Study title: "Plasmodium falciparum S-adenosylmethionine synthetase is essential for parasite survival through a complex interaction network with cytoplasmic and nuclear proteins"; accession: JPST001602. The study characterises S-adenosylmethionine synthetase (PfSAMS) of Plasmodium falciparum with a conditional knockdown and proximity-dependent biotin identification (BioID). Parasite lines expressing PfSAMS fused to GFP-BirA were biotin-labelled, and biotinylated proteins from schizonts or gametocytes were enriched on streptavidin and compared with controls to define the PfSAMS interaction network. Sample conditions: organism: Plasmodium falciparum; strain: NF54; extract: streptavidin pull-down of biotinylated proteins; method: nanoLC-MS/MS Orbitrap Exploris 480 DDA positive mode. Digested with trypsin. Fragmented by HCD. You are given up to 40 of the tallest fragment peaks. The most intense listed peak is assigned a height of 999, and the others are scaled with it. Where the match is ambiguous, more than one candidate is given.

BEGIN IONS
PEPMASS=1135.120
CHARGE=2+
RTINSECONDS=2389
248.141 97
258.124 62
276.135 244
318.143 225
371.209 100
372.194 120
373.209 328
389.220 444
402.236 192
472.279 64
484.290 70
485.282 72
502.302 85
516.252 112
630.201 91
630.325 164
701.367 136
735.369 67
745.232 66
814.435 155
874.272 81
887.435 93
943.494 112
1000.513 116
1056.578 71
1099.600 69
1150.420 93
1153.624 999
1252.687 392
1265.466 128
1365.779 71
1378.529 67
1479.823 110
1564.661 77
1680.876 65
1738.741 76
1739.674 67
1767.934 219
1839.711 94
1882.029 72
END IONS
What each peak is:
402.236 → y4
630.325 → y6
701.367 → y7
814.435 → y8
943.494 → y9
1056.578 → y10
1153.624 → y11
1252.687 → y12
1365.779 → y13
1479.823 → y14
1680.876 → y16
1767.934 → y17
276.135 → b2
389.220 → b3
502.302 → b4
258.124 → b2-H2O
371.209 → b3-H2O
372.194 → b3-NH3
484.290 → b4-H2O
485.282 → b4-NH3
887.435 → b8-NH3
1000.513 → b9-NH3
248.141 → a2
Candidate sequences:
1) QFLISSNNIVPLELANNPASK - very high
Mods: none
Formula: C101H165N27O32
Calculated monoisotopic mass: 2268.2114 Da
Matched intensity: 70%
Cleavages seen: 14 of 20
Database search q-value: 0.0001
Measured neutral mass: 2268.225 Da
Stretches of unproven order: Q1-F2, S6-N7, P18-K21